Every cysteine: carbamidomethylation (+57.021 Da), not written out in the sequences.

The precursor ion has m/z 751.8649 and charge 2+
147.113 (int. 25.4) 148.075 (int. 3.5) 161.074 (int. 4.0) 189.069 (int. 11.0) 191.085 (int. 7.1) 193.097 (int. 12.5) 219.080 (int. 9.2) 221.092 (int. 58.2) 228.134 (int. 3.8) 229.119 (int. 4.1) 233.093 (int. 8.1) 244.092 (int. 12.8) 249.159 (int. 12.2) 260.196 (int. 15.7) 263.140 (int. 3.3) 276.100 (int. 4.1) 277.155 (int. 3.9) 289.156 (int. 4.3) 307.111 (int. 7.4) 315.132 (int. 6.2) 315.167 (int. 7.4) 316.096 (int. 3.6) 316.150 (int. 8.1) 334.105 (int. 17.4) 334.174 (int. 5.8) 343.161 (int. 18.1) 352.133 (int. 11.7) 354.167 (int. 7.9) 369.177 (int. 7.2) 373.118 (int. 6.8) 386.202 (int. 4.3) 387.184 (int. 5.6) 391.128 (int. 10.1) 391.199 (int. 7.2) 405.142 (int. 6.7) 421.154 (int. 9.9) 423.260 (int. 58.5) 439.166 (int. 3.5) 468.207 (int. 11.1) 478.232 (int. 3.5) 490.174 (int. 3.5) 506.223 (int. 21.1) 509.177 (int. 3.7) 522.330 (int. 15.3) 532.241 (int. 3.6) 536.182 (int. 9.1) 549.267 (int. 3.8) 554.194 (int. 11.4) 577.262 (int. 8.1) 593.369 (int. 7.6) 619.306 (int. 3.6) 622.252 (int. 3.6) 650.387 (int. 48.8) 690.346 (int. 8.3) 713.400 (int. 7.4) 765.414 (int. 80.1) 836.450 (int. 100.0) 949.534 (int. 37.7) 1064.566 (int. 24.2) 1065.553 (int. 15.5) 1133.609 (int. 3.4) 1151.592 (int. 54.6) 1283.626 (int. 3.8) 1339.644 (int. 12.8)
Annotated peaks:
| m/z | ion |
|---|---|
| 836.45 | y8 |
| 765.41 | y7 |
| 423.26 | y3 |
| 221.09 | b2 |
| 1151.59 | y11 |
| 650.39 | y6 |
| 949.53 | y9 |
| 147.11 | y1 |
| 1064.57 | y10 |
| 343.16 | internal N[Deamidated]GAV |
| 334.11 | internal MSD |
| 260.20 | y2 |
| 522.33 | y4 |
| 1339.64 | y13 |
| 244.09 | internal AN[Deamidated]G |
| 193.10 | a2 |
| 249.16 | internal YI-CO |
| 352.13 | b3 |
| 554.19 | b5 |
| 189.07 | internal GM |
| 391.13 | internal GMSD |
| 421.15 | b4-H2O |
| 219.08 | internal MS |
| 536.18 | b5-H2O |
| 316.15 | internal SDL |
| 593.37 | y5 |
| 391.20 | internal GAVY |
| 191.09 | internal MS-CO |
| 315.13 | internal AN[Deamidated]GA |
| 334.17 | internal AVY |
| 387.18 | internal SDLA |
| 276.10 | internal GMS |
| 229.12 | internal DL |
| 161.07 | internal GM-CO |
| 277.16 | internal YI |
| 228.13 | internal GAV |
| 316.10 | internal MSD-H2O |
| 439.17 | b4 |
| 263.14 | internal VY |
Putative peptide: YGMSDLAN[Deamidated]GAVYIK
ID confidence: very high, 99%
Mods: deamidation on N8
Calculated monoisotopic mass: 1501.7123 Da
Precursor mass error: +2.0 ppm
Explained intensity: 82%
Measured neutral mass: 1501.715 Da
Residues whose order the peaks leave open: none

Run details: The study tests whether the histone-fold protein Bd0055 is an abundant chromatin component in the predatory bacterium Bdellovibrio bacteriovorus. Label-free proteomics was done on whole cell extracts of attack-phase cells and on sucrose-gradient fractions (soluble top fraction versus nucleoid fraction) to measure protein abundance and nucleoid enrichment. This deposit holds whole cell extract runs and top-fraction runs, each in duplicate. Experimental condition: organism: Bdellovibrio bacteriovorus; material: cells; extract: whole cell extract; method: Q Exactive, HCD, 120 min gradient. The proteins had been digested by trypsin. The experiment used HCD for fragmentation.